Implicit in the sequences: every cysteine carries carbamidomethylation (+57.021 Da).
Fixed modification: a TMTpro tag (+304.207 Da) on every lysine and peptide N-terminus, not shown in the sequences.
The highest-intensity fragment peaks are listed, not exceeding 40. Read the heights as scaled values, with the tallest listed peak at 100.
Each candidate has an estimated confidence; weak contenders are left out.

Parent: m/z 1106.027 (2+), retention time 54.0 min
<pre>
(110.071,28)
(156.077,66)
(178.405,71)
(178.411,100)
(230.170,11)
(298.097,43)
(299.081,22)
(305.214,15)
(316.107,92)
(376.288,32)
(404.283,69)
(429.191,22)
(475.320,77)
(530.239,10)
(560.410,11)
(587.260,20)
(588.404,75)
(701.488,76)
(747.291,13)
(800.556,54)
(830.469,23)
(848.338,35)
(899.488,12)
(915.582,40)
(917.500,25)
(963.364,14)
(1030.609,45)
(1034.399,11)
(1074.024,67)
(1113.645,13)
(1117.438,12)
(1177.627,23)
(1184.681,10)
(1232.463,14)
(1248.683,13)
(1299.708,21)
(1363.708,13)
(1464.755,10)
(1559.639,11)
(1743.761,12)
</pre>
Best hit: VAILVDDM(ox)ADTCGTICH
P(correct): 99%
Mods: oxidation on M8
Molecular formula: C85[13C]7H152N22[15N]2O32S3
Explained intensity: 78%
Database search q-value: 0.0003
Measured neutral mass: 2210.039 Da
Termini: one end was not made by the enzyme
Peak assignments:
* 316.107 = y2
* 475.320 = b2
* 701.488 = b4
* 588.404 = b3
* 404.283 = b1
* 1074.024 = parent-CH4SO²⁺
* 156.077 = y1
* 800.556 = b5
* 1030.609 = b7
* 298.097 = y2-H2O
* 915.582 = b6
* 848.338 = y7
* 376.288 = a1
* 110.071 = immonium H
* 429.191 = y3
* 1299.708 = b10-CH4SO
* 587.260 = y5
* 305.214 = whole tag
* 963.364 = y8
* 1232.463 = y11-CH4SO
* 1248.683 = b9
* 747.291 = y6
* 1113.645 = b8-CH4SO
* 1363.708 = b10
* 1117.438 = y10-CH4SO
* 1743.761 = y16-CH4SO
* 1034.399 = y9
* 1559.639 = y14-CH4SO
* 560.410 = a3
* 1464.755 = b11
* 1184.681 = b9-CH4SO
* 530.239 = y4

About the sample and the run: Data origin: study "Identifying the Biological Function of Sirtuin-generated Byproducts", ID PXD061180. The sample was obtained from Homo sapiens. Sample details: strain: HCT116; material: cell lysate; extract: soluble fraction after 48-58 °C heat gradient; multiplexed treatments: water control, O-acetyl-ADP-ribose, ADP-ribose, nicotinamide, NAD, AMP (1 mM each). The digest was prepared with trypsin. The measurements used Orbitrap Fusion Lumos as the mass spectrometer and HCD for fragmentation.